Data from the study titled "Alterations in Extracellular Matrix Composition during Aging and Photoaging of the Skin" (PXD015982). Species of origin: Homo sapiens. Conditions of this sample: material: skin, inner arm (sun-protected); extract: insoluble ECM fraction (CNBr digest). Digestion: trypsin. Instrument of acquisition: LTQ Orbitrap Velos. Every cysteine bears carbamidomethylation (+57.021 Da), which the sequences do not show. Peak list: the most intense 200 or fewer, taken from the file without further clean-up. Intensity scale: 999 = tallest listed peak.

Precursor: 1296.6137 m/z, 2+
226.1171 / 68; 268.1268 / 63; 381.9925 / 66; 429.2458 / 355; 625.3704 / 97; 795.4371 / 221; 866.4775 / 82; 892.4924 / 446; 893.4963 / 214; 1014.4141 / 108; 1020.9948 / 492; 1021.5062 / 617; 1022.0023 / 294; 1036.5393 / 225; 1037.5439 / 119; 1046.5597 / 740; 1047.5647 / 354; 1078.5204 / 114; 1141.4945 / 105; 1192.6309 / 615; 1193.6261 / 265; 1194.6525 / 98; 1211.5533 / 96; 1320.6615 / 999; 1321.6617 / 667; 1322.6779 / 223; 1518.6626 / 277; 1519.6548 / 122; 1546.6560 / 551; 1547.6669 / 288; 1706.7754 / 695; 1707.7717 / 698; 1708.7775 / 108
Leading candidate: GDRGENGSP[Oxidation]GAP[Oxidation]GAPGHPGPP[Oxidation]GPVGPAGK
Match confidence: 15%
Runners-up: GDRGENGSP[Oxidation]GAPGAP[Oxidation]GHPGPP[Oxidation]GPVGPAGK, 15%
Positional isomers that this scan does not fully resolve.
Neutral mass: 2591.213 Da
Peak labels (top candidate):
| m/z | ion |
|---|---|
| 429.2458 | y5 |
| 625.3704 | y7 |
| 795.4371 | y9 |
| 892.4924 | y10 |
| 1046.5597 | y12 |
| 1014.4141 | b11 |
| 1546.6560 | b17 |
| 1320.6615 | y15-NH3 |
| 1518.6626 | a17 |
| 226.1171 | internal GAP |
| 268.1268 | internal GPP[Oxidation] |
| 893.4963 | y10 isotope |
| 1047.5647 | y12 isotope |
| 1321.6617 | y15-NH3 isotope |
| 1519.6548 | a17 isotope |
| 1547.6669 | b17 isotope |